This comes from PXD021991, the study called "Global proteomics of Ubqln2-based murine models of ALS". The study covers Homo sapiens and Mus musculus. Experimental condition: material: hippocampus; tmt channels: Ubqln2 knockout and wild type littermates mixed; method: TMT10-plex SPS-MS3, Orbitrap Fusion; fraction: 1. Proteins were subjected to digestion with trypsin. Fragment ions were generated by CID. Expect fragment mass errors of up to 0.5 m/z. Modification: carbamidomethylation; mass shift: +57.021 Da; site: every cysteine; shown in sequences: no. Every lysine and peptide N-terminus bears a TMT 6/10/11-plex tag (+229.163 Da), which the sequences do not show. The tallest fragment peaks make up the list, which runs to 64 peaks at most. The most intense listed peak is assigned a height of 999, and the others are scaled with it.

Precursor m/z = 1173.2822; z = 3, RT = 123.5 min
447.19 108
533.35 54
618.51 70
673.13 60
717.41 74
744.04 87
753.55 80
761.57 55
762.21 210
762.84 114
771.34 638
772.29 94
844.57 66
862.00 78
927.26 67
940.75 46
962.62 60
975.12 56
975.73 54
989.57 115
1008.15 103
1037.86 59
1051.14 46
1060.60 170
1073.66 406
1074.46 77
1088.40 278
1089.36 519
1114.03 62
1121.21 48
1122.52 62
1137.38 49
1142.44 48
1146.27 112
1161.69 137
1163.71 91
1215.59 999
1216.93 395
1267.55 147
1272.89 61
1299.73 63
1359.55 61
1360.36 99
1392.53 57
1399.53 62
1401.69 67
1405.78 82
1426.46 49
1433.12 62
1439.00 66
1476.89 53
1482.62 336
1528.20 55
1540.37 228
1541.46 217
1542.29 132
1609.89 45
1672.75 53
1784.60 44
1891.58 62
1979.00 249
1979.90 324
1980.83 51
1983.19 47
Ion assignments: 447.19: y2 +AK | 1073.66: y9 | 771.34: y14^2 | 844.57: y15^2 +F | 1215.59: y22^2 | 717.41: b5 | 1088.40: b8 +EEI | 1399.53: b11 +PLT | 989.57: b16^2 | 1037.86: b17^2 +P | 1051.14: y19-H2O^2 | 1163.71: b20-H2O^2 | 1074.46: y9 isotope
Peptide: DSATLEEIPLTQTSDFPPTATPASAQTAAK
Probability: 90%
Mods: only the fixed ones; Bonds covered: 8 of 29; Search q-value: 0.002; Source protein: Protocadherin 1 (Pcdh1, F7BJK1); Taxon: Mus musculus; Observed mass: 3516.825 Da; Order not shown by the fragments: D1-L5, E6-I8, P9-T11, Q12-D15, P18-T21, P22-A28, A29-K30